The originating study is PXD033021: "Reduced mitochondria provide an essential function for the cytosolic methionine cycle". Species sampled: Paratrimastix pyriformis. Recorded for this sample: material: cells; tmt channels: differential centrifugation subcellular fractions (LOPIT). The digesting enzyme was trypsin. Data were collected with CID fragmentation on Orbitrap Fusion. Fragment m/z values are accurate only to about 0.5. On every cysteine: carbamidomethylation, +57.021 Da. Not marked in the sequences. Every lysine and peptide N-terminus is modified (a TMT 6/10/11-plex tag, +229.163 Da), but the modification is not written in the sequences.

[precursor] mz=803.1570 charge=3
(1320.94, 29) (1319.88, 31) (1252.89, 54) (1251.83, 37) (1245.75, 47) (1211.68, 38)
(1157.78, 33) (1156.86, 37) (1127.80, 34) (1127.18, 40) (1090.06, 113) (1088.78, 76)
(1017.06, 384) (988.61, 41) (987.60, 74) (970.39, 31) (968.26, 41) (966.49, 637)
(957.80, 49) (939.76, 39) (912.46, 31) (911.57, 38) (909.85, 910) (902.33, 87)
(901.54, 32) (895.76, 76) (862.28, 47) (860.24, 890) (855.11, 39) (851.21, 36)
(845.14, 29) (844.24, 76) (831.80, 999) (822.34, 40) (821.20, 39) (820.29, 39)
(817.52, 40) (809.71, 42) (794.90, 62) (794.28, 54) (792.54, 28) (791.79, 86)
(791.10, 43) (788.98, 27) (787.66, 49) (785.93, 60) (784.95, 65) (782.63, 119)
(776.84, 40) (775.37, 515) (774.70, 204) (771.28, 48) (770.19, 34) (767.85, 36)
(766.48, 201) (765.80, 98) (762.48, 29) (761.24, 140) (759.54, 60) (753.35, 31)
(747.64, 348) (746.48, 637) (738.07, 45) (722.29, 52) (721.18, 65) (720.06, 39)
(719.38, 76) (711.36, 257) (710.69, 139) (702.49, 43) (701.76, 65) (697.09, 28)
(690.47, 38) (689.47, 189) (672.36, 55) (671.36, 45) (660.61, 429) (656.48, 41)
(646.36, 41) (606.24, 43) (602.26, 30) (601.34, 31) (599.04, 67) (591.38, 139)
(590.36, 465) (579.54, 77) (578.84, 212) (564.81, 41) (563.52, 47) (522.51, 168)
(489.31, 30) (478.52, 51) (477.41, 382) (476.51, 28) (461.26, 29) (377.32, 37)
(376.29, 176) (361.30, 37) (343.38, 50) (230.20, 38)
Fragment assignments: 376.29 = y1; 377.32 = y1 M+1; 477.41 = y2; 478.52 = y2 M+1; 522.51 = b6 2+; 578.84 = b7 2+; 590.36 = y3; 591.38 = y3 M+1; 660.61 = b8 2+; 689.47 = y4; 690.47 = y4 M+1; 711.36 = b9 2+; 746.48 = y5; 747.64 = y5 M+1; 765.80 = b10-H2O 2+; 775.37 = b10 2+; 831.80 = b11 2+; 860.24 = b12 2+; 902.33 = y15-H2O 2+ or y15-NH3 2+; 909.85 = b13 2+; 966.49 = b14 2+; 987.60 = y7; 988.61 = y7 M+1; 1017.06 = b15 2+; 1088.78 = y8; 1251.83 = y9; 1319.88 = b8; 1320.94 = b8 M+1
Top hit: KNPSSALYTQLGVLTK
Certainty: 99%
Modifications: only the fixed ones
Elemental formula: C101[13C]12H190N23[15N]3O30
Mass error: +1.5 ppm
Cleavages seen: 10 of 15
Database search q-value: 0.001
From protein: Ribosome biogenesis protein NSA2 (PAPYR_5619, A0ABQ8UME6)
Protein positions: 1876-1891